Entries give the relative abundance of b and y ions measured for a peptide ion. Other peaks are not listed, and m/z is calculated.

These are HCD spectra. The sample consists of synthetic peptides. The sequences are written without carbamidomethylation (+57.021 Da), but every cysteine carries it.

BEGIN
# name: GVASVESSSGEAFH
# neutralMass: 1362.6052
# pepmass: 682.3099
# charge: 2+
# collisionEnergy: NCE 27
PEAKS
1. m/z=156.077, I=15 <y1>
2. m/z=157.097, I=26 <b2>
3. m/z=228.134, I=22 <b3>
4. m/z=303.145, I=8 <y2>
5. m/z=315.166, I=23 <b4>
6. m/z=374.182, I=10 <y3>
7. m/z=414.235, I=10 <b5>
8. m/z=543.277, I=7 <b6>
9. m/z=560.246, I=16 <y5>
10. m/z=568.746, I=4 <y11^2>
11. m/z=604.265, I=13 <y12^2>
12. m/z=647.278, I=17 <y6>
13. m/z=734.310, I=29 <y7>
14. m/z=821.342, I=69 <y8>
15. m/z=950.385, I=100 <y9>
16. m/z=1049.453, I=30 <y10>
17. m/z=1136.485, I=33 <y11>
18. m/z=1207.523, I=20 <y12>
19. m/z=1208.543, I=7 <b13>
END

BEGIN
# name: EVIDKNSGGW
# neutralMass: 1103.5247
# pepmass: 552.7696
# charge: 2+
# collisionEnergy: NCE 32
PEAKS
1. m/z=205.097, I=54 <y1>
2. m/z=229.118, I=43 <b2>
3. m/z=262.119, I=32 <y2>
4. m/z=319.140, I=10 <y3>
5. m/z=406.172, I=3 <y4>
6. m/z=438.714, I=6 <y8^2>
7. m/z=520.215, I=10 <y5>
8. m/z=648.310, I=37 <y6>
9. m/z=699.367, I=3 <b6>
10. m/z=763.337, I=100 <y7>
11. m/z=786.399, I=4 <b7>
12. m/z=876.421, I=93 <y8>
13. m/z=900.442, I=4 <b9>
END

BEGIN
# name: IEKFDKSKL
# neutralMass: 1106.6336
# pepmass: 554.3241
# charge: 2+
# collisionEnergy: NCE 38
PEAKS
1. m/z=132.102, I=20 <y1>
2. m/z=243.134, I=52 <b2>
3. m/z=260.197, I=43 <y2>
4. m/z=347.229, I=34 <y3>
5. m/z=371.229, I=5 <b3>
6. m/z=433.261, I=34 <y7^2>
7. m/z=475.324, I=57 <y4>
8. m/z=488.777, I=27 <b8^2>
9. m/z=497.782, I=21 <y8^2>
10. m/z=518.297, I=19 <b4>
11. m/z=590.351, I=43 <y5>
12. m/z=633.324, I=11 <b5>
13. m/z=737.419, I=100 <y6>
14. m/z=865.514, I=77 <y7>
15. m/z=976.546, I=16 <b8>
16. m/z=994.557, I=39 <y8>
END

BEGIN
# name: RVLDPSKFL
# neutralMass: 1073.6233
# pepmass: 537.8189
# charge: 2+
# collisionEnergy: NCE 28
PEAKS
1. m/z=132.102, I=3 <y1>
2. m/z=279.170, I=42 <y2>
3. m/z=369.261, I=6 <b3>
4. m/z=398.737, I=8 <b7^2>
5. m/z=407.265, I=8 <y3>
6. m/z=472.272, I=51 <b8^2>
7. m/z=484.288, I=100 <b4>
8. m/z=581.341, I=6 <b5>
9. m/z=591.350, I=30 <y5>
10. m/z=668.373, I=58 <b6>
11. m/z=796.468, I=69 <b7>
12. m/z=918.529, I=4 <y8>
END

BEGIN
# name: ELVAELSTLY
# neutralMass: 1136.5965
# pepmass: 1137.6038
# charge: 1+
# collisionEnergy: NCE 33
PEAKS
1. m/z=243.134, I=63 <b2>
2. m/z=342.202, I=55 <b3>
3. m/z=542.282, I=100 <b5>
4. m/z=655.366, I=77 <b6>
5. m/z=843.446, I=6 <b8>
END

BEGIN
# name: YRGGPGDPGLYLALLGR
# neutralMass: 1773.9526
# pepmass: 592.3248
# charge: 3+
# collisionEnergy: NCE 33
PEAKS
1. m/z=175.119, I=8 <y1>
2. m/z=232.140, I=16 <y2>
3. m/z=320.172, I=1 <b2>
4. m/z=321.719, I=1 <y6^2>
5. m/z=345.224, I=22 <y3>
6. m/z=352.162, I=4 <b7^2>
7. m/z=400.688, I=2 <b8^2>
8. m/z=429.199, I=14 <b9^2>
9. m/z=434.215, I=1 <b4>
10. m/z=458.309, I=40 <y4>
11. m/z=485.741, I=21 <b10^2>
12. m/z=529.346, I=100 <y5>
13. m/z=536.829, I=5 <y10^2>
14. m/z=567.272, I=17 <b11^2>
15. m/z=588.289, I=5 <b6>
16. m/z=623.814, I=8 <b12^2>
17. m/z=642.430, I=66 <y6>
18. m/z=659.333, I=4 <b13^2>
19. m/z=703.316, I=81 <b7>
20. m/z=805.493, I=70 <y7>
21. m/z=857.390, I=55 <b9>
22. m/z=918.577, I=8 <y8>
23. m/z=970.474, I=42 <b10>
24. m/z=975.599, I=9 <y9>
25. m/z=1072.651, I=3 <y10>
26. m/z=1133.537, I=15 <b11>
END

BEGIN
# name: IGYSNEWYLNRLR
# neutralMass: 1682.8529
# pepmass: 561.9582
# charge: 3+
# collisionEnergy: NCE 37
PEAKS
1. m/z=171.113, I=9 <b2>
2. m/z=175.119, I=21 <y1>
3. m/z=288.203, I=4 <y2>
4. m/z=334.176, I=1 <b3>
5. m/z=417.751, I=4 <y6^2>
6. m/z=444.304, I=1 <y3>
7. m/z=510.791, I=20 <y7^2>
8. m/z=535.251, I=1 <b5>
9. m/z=558.347, I=1 <y4>
10. m/z=575.312, I=5 <y8^2>
11. m/z=632.333, I=11 <y9^2>
12. m/z=671.431, I=3 <y5>
13. m/z=675.849, I=36 <y10^2>
14. m/z=757.381, I=25 <y11^2>
15. m/z=785.892, I=100 <y12^2>
16. m/z=834.494, I=4 <y6>
17. m/z=1020.574, I=3 <y7>
18. m/z=1396.664, I=1 <b11>
END

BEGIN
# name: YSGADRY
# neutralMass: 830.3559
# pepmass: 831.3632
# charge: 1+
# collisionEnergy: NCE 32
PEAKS
1. m/z=251.103, I=2 <b2>
2. m/z=308.124, I=6 <b3>
3. m/z=338.182, I=39 <y2>
4. m/z=379.161, I=4 <b4>
5. m/z=494.188, I=5 <b5>
6. m/z=581.268, I=3 <y5>
7. m/z=650.289, I=18 <b6>
8. m/z=668.300, I=100 <y6>
END

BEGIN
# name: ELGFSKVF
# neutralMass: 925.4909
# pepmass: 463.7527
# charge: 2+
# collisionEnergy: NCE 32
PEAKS
1. m/z=166.086, I=94 <y1>
2. m/z=243.134, I=21 <b2>
3. m/z=265.155, I=18 <y2>
4. m/z=300.155, I=6 <b3>
5. m/z=314.179, I=14 <y5^2>
6. m/z=342.689, I=3 <y6^2>
7. m/z=393.250, I=28 <y3>
8. m/z=399.231, I=3 <y7^2>
9. m/z=480.282, I=100 <y4>
10. m/z=627.350, I=14 <y5>
11. m/z=662.351, I=3 <b6>
12. m/z=684.372, I=65 <y6>
13. m/z=761.419, I=4 <b7>
14. m/z=797.456, I=3 <y7>
END

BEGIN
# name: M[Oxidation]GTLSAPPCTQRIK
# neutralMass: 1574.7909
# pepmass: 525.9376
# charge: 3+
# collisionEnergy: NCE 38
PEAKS
1. m/z=147.113, I=5 <y1>
2. m/z=205.064, I=23 <b2>
3. m/z=260.197, I=1 <y2>
4. m/z=306.112, I=6 <b3>
5. m/z=403.221, I=2 <y6^2>
6. m/z=416.298, I=3 <y3>
7. m/z=451.747, I=29 <y7^2>
8. m/z=500.274, I=100 <y8^2>
9. m/z=535.792, I=5 <y9^2>
10. m/z=544.357, I=6 <y4>
11. m/z=577.265, I=2 <b6>
12. m/z=579.308, I=4 <y10^2>
13. m/z=635.850, I=2 <y11^2>
14. m/z=645.404, I=16 <y5>
15. m/z=805.435, I=18 <y6>
16. m/z=902.488, I=48 <y7>
17. m/z=999.540, I=21 <y8>
18. m/z=1070.578, I=2 <y9>
19. m/z=1157.609, I=3 <y10>
END

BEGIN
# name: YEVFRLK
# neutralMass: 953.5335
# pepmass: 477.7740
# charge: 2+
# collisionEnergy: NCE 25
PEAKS
1. m/z=147.113, I=4 <y1>
2. m/z=260.197, I=2 <y2>
3. m/z=293.113, I=57 <b2>
4. m/z=331.721, I=9 <y5^2>
5. m/z=392.182, I=5 <b3>
6. m/z=396.242, I=9 <y6^2>
7. m/z=416.298, I=5 <y3>
8. m/z=563.366, I=34 <y4>
9. m/z=662.435, I=100 <y5>
10. m/z=695.351, I=4 <b5>
11. m/z=791.477, I=28 <y6>
12. m/z=808.435, I=5 <b6>
END

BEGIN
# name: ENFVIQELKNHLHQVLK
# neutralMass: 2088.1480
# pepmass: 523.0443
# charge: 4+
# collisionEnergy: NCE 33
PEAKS
1. m/z=147.113, I=44 <y1>
2. m/z=244.093, I=25 <b2>
3. m/z=260.197, I=32 <y2>
4. m/z=312.695, I=7 <y5^2>
5. m/z=359.265, I=13 <y3>
6. m/z=369.237, I=9 <y6^2>
7. m/z=391.161, I=7 <b3>
8. m/z=410.587, I=4 <y10^3>
9. m/z=437.767, I=4 <y7^2>
10. m/z=487.324, I=19 <y4>
11. m/z=494.788, I=10 <y8^2>
12. m/z=496.288, I=18 <y12^3>
13. m/z=533.982, I=100 <y13^3>
14. m/z=558.835, I=22 <y9^2>
15. m/z=567.005, I=29 <y14^3>
16. m/z=615.378, I=35 <y10^2>
17. m/z=616.028, I=10 <y15^3>
18. m/z=624.383, I=51 <y5>
19. m/z=679.899, I=84 <y11^2>
20. m/z=737.467, I=16 <y6>
21. m/z=743.928, I=81 <y12^2>
22. m/z=800.470, I=65 <y13^2>
23. m/z=850.004, I=9 <y14^2>
24. m/z=874.526, I=10 <y7>
25. m/z=988.569, I=15 <y8>
26. m/z=1116.664, I=4 <y9>
27. m/z=1229.748, I=1 <y10>
28. m/z=1358.790, I=1 <y11>
END

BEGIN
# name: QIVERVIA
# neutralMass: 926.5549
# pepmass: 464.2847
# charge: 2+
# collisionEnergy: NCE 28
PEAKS
1. m/z=203.139, I=7 <y2>
2. m/z=242.150, I=7 <b2>
3. m/z=343.713, I=4 <y6^2>
4. m/z=419.761, I=6 <b7^2>
5. m/z=458.309, I=9 <y4>
6. m/z=587.351, I=34 <y5>
7. m/z=686.420, I=100 <y6>
8. m/z=725.430, I=4 <b6>
9. m/z=799.504, I=6 <y7>
END